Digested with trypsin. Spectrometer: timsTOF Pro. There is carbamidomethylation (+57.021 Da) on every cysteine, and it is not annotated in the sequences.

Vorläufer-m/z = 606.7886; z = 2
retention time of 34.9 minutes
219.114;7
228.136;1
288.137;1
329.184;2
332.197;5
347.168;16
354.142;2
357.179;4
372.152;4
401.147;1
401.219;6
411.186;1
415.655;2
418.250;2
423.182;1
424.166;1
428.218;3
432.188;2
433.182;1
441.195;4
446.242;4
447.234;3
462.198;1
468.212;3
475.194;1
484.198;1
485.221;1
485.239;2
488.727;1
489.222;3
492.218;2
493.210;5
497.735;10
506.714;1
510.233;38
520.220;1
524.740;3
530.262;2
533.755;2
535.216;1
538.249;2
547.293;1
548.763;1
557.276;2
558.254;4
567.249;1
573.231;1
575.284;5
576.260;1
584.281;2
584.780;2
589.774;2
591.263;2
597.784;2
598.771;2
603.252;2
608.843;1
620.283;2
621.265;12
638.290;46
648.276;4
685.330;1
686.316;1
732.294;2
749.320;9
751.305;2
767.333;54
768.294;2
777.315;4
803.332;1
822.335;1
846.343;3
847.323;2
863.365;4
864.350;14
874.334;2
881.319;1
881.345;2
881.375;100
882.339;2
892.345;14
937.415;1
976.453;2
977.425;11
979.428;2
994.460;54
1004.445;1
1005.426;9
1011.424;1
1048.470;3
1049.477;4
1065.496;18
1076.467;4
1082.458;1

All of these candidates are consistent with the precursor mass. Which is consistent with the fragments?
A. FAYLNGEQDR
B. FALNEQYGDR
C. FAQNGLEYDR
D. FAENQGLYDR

B

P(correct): 99%
Fragment annotation: b2 (219.114), internal LN (228.136), b3 (332.197), y3 (347.168), internal NEQ-H2O (354.142), internal LNE (357.179), internal NEQ (372.152), internal ALNE (428.218), y7-H2O++ (432.188), y7++ (441.195), b4 (446.242), internal LNEQ (485.239), y8-H2O++ (488.727), y8-NH3++ (489.222), y4-H2O (492.218), y4-NH3 (493.210), y8++ (497.735), y4 (510.233), y9-NH3++ (524.740), internal NEQY (535.216), a5 (547.293), b5-H2O (557.276), b5-NH3 (558.254), b5 (575.284), precursor-H2O++ (597.784), y5-H2O (620.283), y5-NH3 (621.265), y5 (638.290), b6-H2O (685.330), b6-NH3 (686.316), y6-H2O (749.320), y6 (767.333), y7-H2O (863.365), y7-NH3 (864.350), y7 (881.375), y8-H2O (976.453), y8-NH3 (977.425), y8 (994.460), y9-NH3 (1048.470), y9-NH3 isotope (1049.477), y9 (1065.496)